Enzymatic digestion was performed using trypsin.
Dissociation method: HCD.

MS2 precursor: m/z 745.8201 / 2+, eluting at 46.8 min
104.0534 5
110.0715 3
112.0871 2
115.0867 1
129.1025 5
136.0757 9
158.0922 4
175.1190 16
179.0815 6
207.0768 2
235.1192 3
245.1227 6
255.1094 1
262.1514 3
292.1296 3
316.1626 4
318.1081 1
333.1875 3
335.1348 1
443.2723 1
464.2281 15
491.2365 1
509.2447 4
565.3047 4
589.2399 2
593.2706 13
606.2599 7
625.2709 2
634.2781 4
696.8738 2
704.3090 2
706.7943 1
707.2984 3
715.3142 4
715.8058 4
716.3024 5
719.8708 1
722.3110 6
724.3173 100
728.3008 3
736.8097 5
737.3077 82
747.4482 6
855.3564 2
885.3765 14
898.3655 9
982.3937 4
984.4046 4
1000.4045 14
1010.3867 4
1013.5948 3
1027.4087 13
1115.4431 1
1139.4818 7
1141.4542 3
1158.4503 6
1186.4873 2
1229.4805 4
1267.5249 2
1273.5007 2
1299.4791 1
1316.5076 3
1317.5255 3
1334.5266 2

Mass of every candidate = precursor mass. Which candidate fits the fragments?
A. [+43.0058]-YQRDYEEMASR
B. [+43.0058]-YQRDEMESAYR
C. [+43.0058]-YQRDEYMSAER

The answer is A. Matched ions (b and y): 17 for A, 8 for B and 10 for C.

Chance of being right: 0.99
Annotated peaks: 104.0534 [M immonium]; 112.0871 [R-NH3 immonium]; 136.0757 [Y immonium]; 158.0922 [y1-NH3+]; 175.1190 [y1+]; 179.0815 [a1+]; 207.0768 [b1+]; 245.1227 [y2-NH3+]; 262.1514 [y2+]; 316.1626 [y3-NH3+]; 318.1081 [b2-NH3+]; 333.1875 [y3+]; 335.1348 [b2+]; 464.2281 [y4+]; 491.2365 [b3+]; 589.2399 [b4-NH3+]; 593.2706 [y5+]; 606.2599 [b4+]; 634.2781 [y10-NH3++]; 704.3090 [y6-H2O+]; 722.3110 [y6+]; 736.8097 [p-H2O++]; 737.3077 [p-NH3++]; 885.3765 [y7+]; 898.3655 [b6+]; 982.3937 [y8-H2O+]; 1000.4045 [y8+]; 1010.3867 [b7-NH3+]; 1027.4087 [b7+]; 1139.4818 [y9-NH3+]; 1158.4503 [b8+]; 1229.4805 [b9+]; 1267.5249 [y10-NH3+]; 1299.4791 [b10-NH3+]; 1316.5076 [b10+]